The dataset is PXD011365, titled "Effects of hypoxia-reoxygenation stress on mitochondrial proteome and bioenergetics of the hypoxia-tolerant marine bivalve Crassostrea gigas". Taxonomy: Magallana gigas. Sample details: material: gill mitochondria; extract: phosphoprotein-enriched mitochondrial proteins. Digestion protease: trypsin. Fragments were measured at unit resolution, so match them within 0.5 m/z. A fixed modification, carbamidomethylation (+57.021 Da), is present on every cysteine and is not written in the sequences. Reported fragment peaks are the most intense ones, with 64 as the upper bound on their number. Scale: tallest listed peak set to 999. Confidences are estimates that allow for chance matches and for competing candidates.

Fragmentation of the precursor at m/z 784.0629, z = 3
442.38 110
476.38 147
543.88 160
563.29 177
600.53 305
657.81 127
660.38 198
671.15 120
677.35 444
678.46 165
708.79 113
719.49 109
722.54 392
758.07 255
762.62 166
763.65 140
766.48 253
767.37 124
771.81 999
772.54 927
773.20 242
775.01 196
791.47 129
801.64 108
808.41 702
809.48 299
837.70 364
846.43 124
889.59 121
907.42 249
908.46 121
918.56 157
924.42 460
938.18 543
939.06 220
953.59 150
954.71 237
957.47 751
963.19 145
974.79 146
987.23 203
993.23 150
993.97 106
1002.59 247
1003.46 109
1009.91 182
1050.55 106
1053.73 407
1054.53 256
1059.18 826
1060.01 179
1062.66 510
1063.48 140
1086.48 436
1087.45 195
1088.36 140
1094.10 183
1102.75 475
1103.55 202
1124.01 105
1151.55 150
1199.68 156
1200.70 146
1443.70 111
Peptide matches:
1. LLSLSDTQEVIDEVMNSELSK, very strong, 99%
Modifications: none
Calculated monoisotopic mass: 2349.1621 Da
Mass error: +2.0 ppm
Matched intensity: 52%
Bonds covered: 12 of 20
Peaks accounted for: 476.38 y4, 563.29 y5, 677.35 y6, 808.41 y7, 907.42 y8, 1151.55 y10, 1062.66 y19++, 1086.48 b10, 543.88 b10++, 1199.68 b11, 600.53 b11++, 657.81 b12++, 1443.70 b13, 722.54 b13++, 771.81 b14++, 837.70 b15++, 938.18 b17++, 1002.59 b18++, 1059.18 b19++, 1102.75 b20++, 660.38 y6-NH3, 678.46 y6 M+1, 809.48 y7 M+1, 908.46 y8 M+1, 1087.45 b10 M+1, 1200.70 b11 M+1